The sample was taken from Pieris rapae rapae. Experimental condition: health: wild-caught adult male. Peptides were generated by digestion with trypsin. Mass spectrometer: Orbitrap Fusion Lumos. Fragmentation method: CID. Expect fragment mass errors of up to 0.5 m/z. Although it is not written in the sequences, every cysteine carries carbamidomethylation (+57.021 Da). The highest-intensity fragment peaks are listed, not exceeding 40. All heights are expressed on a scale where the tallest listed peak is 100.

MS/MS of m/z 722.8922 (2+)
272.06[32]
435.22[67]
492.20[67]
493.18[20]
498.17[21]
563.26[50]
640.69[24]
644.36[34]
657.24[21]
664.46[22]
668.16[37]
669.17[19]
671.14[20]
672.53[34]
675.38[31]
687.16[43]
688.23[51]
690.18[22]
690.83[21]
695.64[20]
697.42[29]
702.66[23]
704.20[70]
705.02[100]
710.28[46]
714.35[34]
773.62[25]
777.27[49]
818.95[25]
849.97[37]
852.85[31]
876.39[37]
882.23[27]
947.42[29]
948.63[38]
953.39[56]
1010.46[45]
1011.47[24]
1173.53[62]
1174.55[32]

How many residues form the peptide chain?
The peptide has 14 residues.

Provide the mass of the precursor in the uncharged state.
Neutral mass = 2 × (m/z − 1.00728) = 1443.770 Da.

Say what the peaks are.
272.06,y2
435.22,y3
492.20,y4
563.26,y5
777.27,y7
876.39,y8
947.42,y9
498.17,b5
953.39,b10
1010.46,b11
1173.53,b12
644.36,y6-H2O
714.35,precursor-H2O 2+
493.18,y4 isotope
1011.47,b11 isotope
1174.55,b12 isotope

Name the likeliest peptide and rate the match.
GVIDIAVDVAGYPR
How sure: very high

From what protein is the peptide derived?
Cytosol aminopeptidase (A0A220K8P1), residues 66 to 79.

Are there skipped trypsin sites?
No, none.

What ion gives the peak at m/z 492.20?
Identity of m/z 492.20: y4 - the last 4 residues (GYPR), charge 1+.

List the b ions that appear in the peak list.
b5, b10, b11 and b12.